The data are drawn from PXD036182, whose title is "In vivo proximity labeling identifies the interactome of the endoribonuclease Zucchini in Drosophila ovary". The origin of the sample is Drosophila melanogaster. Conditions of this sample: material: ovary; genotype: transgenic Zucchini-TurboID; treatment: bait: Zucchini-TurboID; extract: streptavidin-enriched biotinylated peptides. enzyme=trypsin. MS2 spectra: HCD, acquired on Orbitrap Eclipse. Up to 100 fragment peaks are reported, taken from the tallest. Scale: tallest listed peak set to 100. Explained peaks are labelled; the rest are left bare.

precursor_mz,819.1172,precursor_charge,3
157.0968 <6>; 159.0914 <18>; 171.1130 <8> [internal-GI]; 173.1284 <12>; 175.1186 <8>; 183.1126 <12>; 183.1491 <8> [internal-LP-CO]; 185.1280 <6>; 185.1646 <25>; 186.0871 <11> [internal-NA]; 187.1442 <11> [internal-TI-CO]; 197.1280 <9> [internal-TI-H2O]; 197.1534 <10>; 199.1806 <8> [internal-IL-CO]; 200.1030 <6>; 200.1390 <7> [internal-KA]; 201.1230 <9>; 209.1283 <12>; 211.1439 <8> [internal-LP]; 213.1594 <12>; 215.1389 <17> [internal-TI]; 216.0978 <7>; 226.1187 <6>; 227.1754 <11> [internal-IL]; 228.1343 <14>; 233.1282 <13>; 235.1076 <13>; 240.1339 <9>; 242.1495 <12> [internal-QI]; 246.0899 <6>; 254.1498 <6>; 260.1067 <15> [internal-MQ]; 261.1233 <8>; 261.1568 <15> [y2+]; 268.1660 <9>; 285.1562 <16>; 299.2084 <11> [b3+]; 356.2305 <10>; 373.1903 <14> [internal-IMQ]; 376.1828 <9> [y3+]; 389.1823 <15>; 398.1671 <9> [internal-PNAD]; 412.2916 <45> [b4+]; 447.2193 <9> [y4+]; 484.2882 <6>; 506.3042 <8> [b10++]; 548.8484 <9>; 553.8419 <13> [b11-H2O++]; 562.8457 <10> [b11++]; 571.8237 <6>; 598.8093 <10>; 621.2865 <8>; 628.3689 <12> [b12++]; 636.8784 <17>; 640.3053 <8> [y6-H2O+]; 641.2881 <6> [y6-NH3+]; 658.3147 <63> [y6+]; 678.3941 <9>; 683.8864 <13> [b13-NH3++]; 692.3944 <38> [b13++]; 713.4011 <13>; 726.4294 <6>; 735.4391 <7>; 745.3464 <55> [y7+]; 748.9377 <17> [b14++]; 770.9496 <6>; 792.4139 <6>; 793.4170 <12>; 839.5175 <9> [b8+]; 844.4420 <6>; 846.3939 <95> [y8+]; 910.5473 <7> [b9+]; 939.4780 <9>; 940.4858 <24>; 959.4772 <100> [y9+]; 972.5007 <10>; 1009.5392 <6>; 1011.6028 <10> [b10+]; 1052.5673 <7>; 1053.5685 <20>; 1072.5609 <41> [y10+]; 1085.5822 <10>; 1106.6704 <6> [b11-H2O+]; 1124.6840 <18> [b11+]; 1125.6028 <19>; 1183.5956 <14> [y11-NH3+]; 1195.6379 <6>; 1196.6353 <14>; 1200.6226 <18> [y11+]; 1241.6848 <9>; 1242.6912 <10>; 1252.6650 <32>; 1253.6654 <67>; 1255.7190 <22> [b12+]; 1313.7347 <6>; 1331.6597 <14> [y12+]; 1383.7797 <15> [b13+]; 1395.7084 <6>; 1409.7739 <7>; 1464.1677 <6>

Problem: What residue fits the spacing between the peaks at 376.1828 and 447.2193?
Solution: That is a gap of 71.0365, so it matches alanine (A) (residue mass 71.0371).

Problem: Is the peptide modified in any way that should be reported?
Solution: No modifications to list.

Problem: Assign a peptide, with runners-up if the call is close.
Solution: {"KGILPKAMATIMQIITSPNADNK": "secure, 99%"}